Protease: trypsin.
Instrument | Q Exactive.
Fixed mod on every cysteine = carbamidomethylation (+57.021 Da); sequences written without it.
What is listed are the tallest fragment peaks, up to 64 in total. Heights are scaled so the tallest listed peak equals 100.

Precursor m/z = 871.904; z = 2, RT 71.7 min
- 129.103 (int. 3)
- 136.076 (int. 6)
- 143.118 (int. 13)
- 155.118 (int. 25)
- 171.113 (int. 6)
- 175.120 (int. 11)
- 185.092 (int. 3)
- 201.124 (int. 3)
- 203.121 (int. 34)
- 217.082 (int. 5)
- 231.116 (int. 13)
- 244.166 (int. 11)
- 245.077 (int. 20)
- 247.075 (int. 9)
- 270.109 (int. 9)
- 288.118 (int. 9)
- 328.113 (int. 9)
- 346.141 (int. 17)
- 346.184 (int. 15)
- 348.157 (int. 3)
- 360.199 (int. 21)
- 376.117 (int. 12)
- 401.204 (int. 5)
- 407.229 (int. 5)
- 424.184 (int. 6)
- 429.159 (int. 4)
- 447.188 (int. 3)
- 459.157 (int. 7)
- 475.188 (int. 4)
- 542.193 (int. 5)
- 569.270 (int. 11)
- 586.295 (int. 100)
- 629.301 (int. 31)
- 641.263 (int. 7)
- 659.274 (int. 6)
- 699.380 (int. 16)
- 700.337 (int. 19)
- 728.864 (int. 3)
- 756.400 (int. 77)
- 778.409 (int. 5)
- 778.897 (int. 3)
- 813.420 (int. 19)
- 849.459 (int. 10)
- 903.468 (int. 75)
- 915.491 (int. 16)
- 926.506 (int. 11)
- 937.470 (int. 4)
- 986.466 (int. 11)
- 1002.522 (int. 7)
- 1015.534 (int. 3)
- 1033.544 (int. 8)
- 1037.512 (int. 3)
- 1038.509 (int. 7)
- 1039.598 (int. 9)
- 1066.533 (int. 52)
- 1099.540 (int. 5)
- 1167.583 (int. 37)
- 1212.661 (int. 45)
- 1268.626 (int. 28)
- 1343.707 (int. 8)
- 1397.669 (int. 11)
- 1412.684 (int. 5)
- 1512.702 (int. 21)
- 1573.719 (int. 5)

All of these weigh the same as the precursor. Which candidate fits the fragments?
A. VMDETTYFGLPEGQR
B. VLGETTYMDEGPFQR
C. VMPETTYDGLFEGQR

A
Totals of matched b and y ions: 14 for A, 1 for B and 4 for C.

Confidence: 99%
Peak assignments: imm(Y) 136.076; internal GL-CO 143.118; internal GL 171.113; y1 175.120; a2 203.121; internal DE-CO 217.082; b2 231.116; internal DE 245.077; internal MD 247.075; b3 346.141; y3 360.199; internal MDE 376.117; a4 447.188; b4 475.188; y5-NH3 569.270; y5 586.295; b6-H2O 659.274; y6 699.380; y7 756.400; y8 903.468; y9 1066.533; y10 1167.583; y11 1268.626; y12 1397.669; y13 1512.702